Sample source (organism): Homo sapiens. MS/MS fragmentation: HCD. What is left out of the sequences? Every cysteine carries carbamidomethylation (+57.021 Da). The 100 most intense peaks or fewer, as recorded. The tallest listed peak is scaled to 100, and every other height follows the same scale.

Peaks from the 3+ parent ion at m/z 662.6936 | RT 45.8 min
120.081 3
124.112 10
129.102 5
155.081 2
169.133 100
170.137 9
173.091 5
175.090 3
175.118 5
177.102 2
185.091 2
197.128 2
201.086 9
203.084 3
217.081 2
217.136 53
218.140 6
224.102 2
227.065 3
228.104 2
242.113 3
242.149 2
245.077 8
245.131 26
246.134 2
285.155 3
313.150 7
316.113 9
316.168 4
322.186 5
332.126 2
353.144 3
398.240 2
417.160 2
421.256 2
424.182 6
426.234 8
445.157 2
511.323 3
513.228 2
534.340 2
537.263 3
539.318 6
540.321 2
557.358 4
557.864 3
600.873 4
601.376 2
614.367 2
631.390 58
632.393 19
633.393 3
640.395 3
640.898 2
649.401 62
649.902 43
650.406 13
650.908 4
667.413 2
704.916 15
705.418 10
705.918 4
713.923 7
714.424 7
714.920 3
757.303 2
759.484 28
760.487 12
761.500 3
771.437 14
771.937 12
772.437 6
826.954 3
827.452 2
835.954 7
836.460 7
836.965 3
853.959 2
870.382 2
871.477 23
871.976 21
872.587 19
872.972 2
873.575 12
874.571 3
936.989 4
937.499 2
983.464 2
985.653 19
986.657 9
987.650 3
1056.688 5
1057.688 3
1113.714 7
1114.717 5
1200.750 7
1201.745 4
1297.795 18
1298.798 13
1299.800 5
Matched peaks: 175.118 -> y1 +R, 322.186 -> y2 +F, 421.256 -> y3 +V, 534.340 -> y4 +L, 631.390 -> y5 +P, 759.484 -> y6 +K, 985.653 -> y8 +LL, 1056.688 -> y9 +A, 1113.714 -> y10 +G, 557.358 -> y10++, 1200.750 -> y11 +S, 600.873 -> y11++, 1297.795 -> y12 +P, 649.401 -> y12++, 713.923 -> y13++ +E, 771.437 -> y14++ +D, 835.954 -> y15++ +E, 871.477 -> y16++ +A, 936.989 -> y17++ +M, 245.131 -> b2 +LM, 316.168 -> b3 +A, 614.367 -> y5-NH3, 640.395 -> y12-H2O++, 704.916 -> y13-H2O++, 826.954 -> y15-H2O++, 217.136 -> a2, 173.091 -> int(AE-CO), 175.090 -> int(MA-CO), 185.091 -> int(PS), 201.086 -> int(AE), 203.084 -> int(MA), 217.081 -> int(ED-CO), 224.102 -> int(PSG-H2O), 227.065 -> int(ED-H2O), 242.113 -> int(PSG), 242.149 -> int(GAL), 245.077 -> int(ED), 313.150 -> int(PSGA), 316.113 -> int(AED), 332.126 -> int(MAE), 426.234 -> int(PSGAL), 445.157 -> int(AEDE), 539.318 -> int(PSGALL), 120.081 -> F immonium, 218.140 -> a2 isotope, 246.134 -> b2 isotope, 540.321 -> int(PSGALL) isotope, 557.864 -> y10++ isotope, 601.376 -> y11++ isotope, 632.393 -> y5 isotope, 633.393 -> y5 2nd isotope, 640.898 -> y12-H2O++ isotope, 649.902 -> y12++ isotope, 650.406 -> y12++ 2nd isotope, 650.908 -> y12++ 3rd isotope, 705.418 -> y13-H2O++ isotope, 705.918 -> y13-H2O++ 2nd isotope, 714.424 -> y13++ isotope, 714.920 -> y13++ 2nd isotope, 760.487 -> y6 isotope, 771.937 -> y14++ isotope, 772.437 -> y14++ 2nd isotope, 827.452 -> y15-H2O++ isotope, 836.460 -> y15++ isotope, 836.965 -> y15++ 2nd isotope, 871.976 -> y16++ isotope, 937.499 -> y17++ isotope, 986.657 -> y8 isotope, 1057.688 -> y9 isotope, 1114.717 -> y10 isotope, 1201.745 -> y11 isotope, 1298.798 -> y12 isotope, 1299.800 -> y12 2nd isotope
Top hit: LMAEDEPSGALLKPLVFR
Confidence: 0.99
Other contenders: none
Theoretical neutral mass: 1985.0656 Da
Backbone bonds with an ion: 16 of 17
Source protein: Probable tubulin polyglutamylase TTLL2 (TTLL2, Q9BWV7)
Position in protein: 73-90
Protein's organism: Homo sapiens
Measured neutral mass: 1985.059 Da